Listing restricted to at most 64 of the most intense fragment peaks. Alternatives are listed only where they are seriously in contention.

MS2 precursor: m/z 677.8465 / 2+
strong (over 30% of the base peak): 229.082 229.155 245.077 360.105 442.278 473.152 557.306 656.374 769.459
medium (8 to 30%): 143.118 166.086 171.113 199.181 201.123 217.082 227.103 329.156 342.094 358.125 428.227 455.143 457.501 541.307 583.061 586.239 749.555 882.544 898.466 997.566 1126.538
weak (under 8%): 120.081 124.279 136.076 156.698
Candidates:
* (ac)-ADEDILVDGRPL, 99%
Monoisotopic mass: 1353.6776 Da
Mass error: +0.6 ppm
Share of listed intensity explained: 86%
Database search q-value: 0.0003
From protein: SAP domain-containing protein (acin-1, P91156)
Protein positions: 2-13
Organism: Caenorhabditis elegans
Annotated peaks: 769.459 is y7, 360.105 is internal-DED, 442.278 is y4, 656.374 is y6, 245.077 is internal-DE, 473.152 is b4, 557.306 is y5, 229.155 is y2, 229.082 is b2, 882.544 is y8, 358.125 is b3, 586.239 is b5, 342.094 is internal-DED-H2O, 217.082 is internal-DE-CO, 997.566 is y9, 329.156 is internal-DGR, 1126.538 is b10, 428.227 is internal-VDGR, 455.143 is b4-H2O

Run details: The sample under study is from Caenorhabditis elegans. Conditions of this sample: strain: syp-4::ha(ie29); gfp::cosa-1(meIs8); genotype: HA-tagged SYP-4, GFP-tagged COSA-1; material: meiotic nuclei from germline; time: young adult (48 hours after L1); medium: peptone-enriched nematode growth medium with E. coli OP50; treatment: bait: anti-HA antibody (SYP-4::HA); extract: anti-HA immunoprecipitation, in-gel digestion. The protease here was chymotrypsin.